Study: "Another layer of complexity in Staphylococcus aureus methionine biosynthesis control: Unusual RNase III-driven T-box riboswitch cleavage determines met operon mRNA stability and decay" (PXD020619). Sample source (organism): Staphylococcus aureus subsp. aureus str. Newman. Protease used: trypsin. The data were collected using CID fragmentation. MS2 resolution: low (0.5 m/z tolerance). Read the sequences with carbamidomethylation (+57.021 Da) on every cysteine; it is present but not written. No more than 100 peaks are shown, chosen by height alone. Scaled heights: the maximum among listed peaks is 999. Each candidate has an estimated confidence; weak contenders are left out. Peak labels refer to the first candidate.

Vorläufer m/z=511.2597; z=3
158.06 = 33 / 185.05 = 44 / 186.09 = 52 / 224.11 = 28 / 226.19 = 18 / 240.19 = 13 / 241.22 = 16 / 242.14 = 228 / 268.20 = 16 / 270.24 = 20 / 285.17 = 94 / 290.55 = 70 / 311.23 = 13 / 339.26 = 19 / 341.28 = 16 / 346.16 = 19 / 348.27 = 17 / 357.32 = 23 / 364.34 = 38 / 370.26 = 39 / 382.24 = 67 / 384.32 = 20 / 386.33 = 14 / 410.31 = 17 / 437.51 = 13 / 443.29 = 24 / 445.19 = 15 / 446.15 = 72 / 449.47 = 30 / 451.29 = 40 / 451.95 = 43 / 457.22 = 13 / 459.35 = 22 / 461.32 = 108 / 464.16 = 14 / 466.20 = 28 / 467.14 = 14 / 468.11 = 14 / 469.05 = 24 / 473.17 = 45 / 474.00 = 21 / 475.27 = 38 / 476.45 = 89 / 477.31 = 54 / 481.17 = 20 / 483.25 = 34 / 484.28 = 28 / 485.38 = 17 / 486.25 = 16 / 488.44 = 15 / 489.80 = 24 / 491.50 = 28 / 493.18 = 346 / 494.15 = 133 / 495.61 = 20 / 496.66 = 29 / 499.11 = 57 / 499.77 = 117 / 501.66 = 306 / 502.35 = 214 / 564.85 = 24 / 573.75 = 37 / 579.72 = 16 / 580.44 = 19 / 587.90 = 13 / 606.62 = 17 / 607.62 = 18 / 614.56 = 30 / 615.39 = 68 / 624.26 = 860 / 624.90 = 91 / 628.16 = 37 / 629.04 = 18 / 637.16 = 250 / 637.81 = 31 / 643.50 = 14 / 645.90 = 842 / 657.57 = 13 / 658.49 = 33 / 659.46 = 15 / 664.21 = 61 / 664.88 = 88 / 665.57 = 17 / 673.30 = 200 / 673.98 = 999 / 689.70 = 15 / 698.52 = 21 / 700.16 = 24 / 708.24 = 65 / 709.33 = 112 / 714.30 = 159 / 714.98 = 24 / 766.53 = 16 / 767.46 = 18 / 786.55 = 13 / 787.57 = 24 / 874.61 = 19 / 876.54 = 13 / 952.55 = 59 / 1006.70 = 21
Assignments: y2 +SK[+8.0142] (242.14) | y3 +D (357.32) | y4 +K[+8.0142] (493.18) | y8++ (451.95) | y10++ +ED (573.75) | y11++ +T (624.26) | y12++ +V (673.98) | y13++ +A (709.33) | b2 +NA (186.09) | b3 +V (285.17) | b9 (952.55) | b12++ +SK[+8.0142]D (645.90) | y2-H2O (224.11) | y4-H2O (475.27) | y12-H2O++ (664.88) | a2 (158.06) | b9++ or y4-NH3 (476.45) | b12-H2O++ or b12-NH3++ (637.16) | y4 M+1 (494.15)
Possible peptides:
  NAVTEDK[+8.0142]ADSK[+8.0142]DSK[+8.0142]	firm, 99%
Mods: a heavy SILAC label on K7, a heavy SILAC label on K11 and a heavy SILAC label on K14
Molecular formula: C42[13C]18H102N12[15N]6O27
Precursor mass error: -1.0 ppm
Cleavages seen: 9 of 13
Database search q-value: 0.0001
Protein: Uncharacterized protein SAV0385 (SAV0385, P60854)
Protein positions: 180-193
Protein's organism: Staphylococcus aureus
Neutral mass: 1530.757 Da